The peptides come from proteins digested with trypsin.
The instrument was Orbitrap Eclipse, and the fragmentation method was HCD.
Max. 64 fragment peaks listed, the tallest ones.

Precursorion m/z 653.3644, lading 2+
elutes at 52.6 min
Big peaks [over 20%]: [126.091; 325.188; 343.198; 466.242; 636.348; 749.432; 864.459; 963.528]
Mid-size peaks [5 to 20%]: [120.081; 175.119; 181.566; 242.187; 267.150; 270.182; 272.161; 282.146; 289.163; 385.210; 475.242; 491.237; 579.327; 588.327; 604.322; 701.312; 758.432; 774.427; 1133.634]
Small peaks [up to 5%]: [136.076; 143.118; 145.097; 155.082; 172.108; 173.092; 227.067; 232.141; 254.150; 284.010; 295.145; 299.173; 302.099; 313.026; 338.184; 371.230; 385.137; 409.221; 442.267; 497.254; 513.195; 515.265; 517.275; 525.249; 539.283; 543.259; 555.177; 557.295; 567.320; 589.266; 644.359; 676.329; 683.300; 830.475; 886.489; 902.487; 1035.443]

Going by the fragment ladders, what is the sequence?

Precursor m/z 653.3644 at 2+ works out to 1304.714 Da neutral mass.

The y series goes from the C-terminus, and its starting value is water plus a proton (19.018):
y1 175.119: +156.101 = R
y2 338.184: +163.065 = Y
y3 409.221: +71.037 = A
y4 466.242: +57.021 = G
y5 579.327: +113.085 = L/I
y6 636.348: +57.021 = G
y7 749.432: +113.084 = L/I
y8 864.459: +115.027 = D
y9 963.528: +99.069 = V
y? 1133.634: +170.106 = a gap (could be A + V, or G + L/I, in either order)
Subtracting the last y ion from MH+: 172.09 = a gap (could be A + T, in either order)

b series, N-terminal residue first, counted from a proton (1.007):
b2 173.092: +172.085 = a gap (could be A + T, in either order)
b? 343.198: +170.106 = a gap (could be A + V, or G + L/I, in either order)
b? 442.267: +99.069 = V
b? 557.295: +115.028 = D

The steps fix {172.085}{170.106}VDLGLGAYR, where a mass stands for residues that they leave open. Mass does not tell L from I, so L stands for either.

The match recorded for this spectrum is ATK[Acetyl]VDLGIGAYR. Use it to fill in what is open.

The gap of 172.085 is AT, calculated 172.085.
The gap of 170.106 is K[Acetyl], calculated 170.106.
Its calculated mass is 1304.709 Da, and the precursor gives 1304.714.

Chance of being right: 99%
Marked peaks:
| m/z | ion |
|---|---|
| 864.459 | y8 |
| 963.528 | y9 |
| 325.188 | b3-H2O |
| 126.091 | K(ac)-NH3 immonium |
| 636.348 | y6 |
| 749.432 | y7 |
| 343.198 | b3 |
| 466.242 | y4 |
| 1133.634 | y10 |
| 242.187 | int. K[Acetyl]V-CO |
| 385.210 | int. K[Acetyl]VD |
| 175.119 | y1 |
| 579.327 | y5 |
| 272.161 | int. TK[Acetyl] |
| 270.182 | int. K[Acetyl]V |
| 143.118 | K(ac) immonium |
| 442.267 | b4 |
| 567.320 | y10 2+ |
| 155.082 | b2-H2O |
| 338.184 | y2 |
| 173.092 | b2 |
| 145.097 | a2 |
| 557.295 | b5 |
| 299.173 | int. GIGA |
| 644.359 | precursor-H2O 2+ |
| 136.076 | Y immonium |
| 254.150 | int. TK[Acetyl]-H2O |
| 371.230 | int. TK[Acetyl]V |
| 409.221 | y3 |
| 539.283 | b5-H2O |